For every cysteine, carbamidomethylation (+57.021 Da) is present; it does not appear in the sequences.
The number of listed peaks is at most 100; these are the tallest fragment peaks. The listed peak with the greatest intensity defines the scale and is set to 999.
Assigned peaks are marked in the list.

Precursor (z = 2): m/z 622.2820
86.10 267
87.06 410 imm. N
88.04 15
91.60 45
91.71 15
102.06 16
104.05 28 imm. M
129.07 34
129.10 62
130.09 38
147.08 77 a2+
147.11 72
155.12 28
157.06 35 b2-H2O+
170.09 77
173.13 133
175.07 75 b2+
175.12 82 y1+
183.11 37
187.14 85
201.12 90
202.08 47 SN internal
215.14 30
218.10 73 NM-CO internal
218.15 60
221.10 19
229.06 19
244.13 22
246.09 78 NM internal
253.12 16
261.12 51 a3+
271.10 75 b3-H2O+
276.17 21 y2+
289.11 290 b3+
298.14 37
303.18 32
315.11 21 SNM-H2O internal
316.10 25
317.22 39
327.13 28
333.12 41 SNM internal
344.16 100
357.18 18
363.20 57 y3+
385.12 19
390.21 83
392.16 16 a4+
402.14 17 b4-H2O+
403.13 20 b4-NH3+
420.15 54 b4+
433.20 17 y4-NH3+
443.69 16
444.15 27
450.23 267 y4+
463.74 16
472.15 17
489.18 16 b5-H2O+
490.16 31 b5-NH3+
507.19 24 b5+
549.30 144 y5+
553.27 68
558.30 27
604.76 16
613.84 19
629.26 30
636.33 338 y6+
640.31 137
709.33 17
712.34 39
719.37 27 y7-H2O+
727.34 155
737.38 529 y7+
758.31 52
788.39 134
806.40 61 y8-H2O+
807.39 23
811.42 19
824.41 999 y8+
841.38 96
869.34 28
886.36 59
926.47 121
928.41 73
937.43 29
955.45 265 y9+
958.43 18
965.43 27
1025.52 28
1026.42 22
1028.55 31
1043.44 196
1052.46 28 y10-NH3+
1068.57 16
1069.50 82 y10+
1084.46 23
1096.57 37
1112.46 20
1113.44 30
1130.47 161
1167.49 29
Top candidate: SSNMSTSVSSTR (confidence 99%)
PTMs: none | Error: -1.3 ppm | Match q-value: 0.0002 | From protein: Putative polysaccharide biosynthesis protein (PBR_2420, D8DUM1) | Order not fixed by the main ion series: none
Probably mixed in: TIGSRPAQDVAK [z=2] - y1+ 147.11, b2+ 215.14, y2+ 218.15, y3+ 317.22, b9+ 926.47, y10+ 1028.55, b11+ 1096.57

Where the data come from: This sample is of Segatella baroniae B14 origin. Enzymatic digestion was performed using trypsin. Data were collected with HCD fragmentation on Q Exactive HF.